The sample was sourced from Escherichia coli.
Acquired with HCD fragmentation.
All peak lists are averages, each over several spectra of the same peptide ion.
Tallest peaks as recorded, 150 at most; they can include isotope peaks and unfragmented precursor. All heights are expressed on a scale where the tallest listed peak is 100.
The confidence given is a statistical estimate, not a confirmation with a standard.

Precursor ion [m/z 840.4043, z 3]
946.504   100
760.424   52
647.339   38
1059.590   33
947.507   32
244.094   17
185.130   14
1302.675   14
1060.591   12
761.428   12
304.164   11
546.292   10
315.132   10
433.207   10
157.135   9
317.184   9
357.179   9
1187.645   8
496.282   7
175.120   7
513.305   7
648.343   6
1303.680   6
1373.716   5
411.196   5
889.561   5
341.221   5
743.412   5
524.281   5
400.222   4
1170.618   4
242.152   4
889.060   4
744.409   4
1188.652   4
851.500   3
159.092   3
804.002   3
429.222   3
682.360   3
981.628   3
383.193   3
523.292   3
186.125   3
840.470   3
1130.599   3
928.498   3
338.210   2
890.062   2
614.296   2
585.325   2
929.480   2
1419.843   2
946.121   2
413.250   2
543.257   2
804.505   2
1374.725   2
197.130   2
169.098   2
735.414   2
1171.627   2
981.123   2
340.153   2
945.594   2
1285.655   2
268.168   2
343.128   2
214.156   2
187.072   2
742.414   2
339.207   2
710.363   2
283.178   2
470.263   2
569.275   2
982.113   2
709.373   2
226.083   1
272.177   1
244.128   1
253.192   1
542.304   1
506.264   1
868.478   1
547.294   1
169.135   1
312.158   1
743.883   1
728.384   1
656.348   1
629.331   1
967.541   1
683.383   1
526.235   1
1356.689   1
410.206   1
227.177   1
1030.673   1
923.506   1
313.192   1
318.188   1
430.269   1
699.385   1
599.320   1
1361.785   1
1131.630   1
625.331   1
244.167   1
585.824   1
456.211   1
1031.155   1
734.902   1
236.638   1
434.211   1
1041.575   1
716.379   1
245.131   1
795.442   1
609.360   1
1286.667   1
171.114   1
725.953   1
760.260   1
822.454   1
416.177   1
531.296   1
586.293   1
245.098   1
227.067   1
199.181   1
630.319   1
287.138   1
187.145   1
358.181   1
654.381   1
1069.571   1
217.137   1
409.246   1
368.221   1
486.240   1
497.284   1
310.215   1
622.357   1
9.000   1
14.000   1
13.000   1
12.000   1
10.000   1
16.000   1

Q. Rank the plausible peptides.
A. M(ox)NDSEFHRLADQLWLTIEER, 98%

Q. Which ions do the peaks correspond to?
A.
- y7+, 946.504
- y6+, 760.424
- y5+, 647.339
- y8+, 1059.590
- y7+ 13C, 947.507
- internal-DQ, 244.094
- internal-LA, 185.130
- y10+, 1302.675
- y8+ 13C, 1060.591
- y6+ 13C, 761.428
- y2+, 304.164
- y4+, 546.292
- internal-ADQ, 315.132
- y3+, 433.207
- internal-LA-CO, 157.135
- internal-DQL, 357.179
- y9+, 1187.645
- y1+, 175.120
- y5+ 13C, 648.343
- y10+ 13C, 1303.680
- y11+, 1373.716
- y9-NH3+, 1170.618
- internal-QL, 242.152
- y9+ 13C, 1188.652
- W immonium, 159.092
- y7-H2O+, 928.498
- y9-H2O++, 585.325
- y7-NH3+, 929.480
- internal-LWL, 413.250
- internal-DQLW, 543.257
- y11+ 13C, 1374.725
- y9-NH3+ 13C, 1171.627
- y10-NH3+, 1285.655
- internal-QL-CO, 214.156
- internal-AD, 187.072
- y6-H2O+, 742.414
- y4+ 13C, 547.294
- y5-H2O+, 629.331
- y11-NH3+, 1356.689
- y9-H2O++ 13C, 585.824
- y12-H2O++, 734.902
- y3+ 13C, 434.211
- y8-H2O+, 1041.575
- y10-NH3+ 13C, 1286.667
- y3-NH3+, 416.177
- internal-DQ 13C, 245.098
- y5-NH3+, 630.319
- y2-NH3+, 287.138
- internal-DQL 13C, 358.181

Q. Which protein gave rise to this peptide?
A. Iron-sulfur cluster assembly protein CyaY (cyaY, P27838), residues 1 to 20.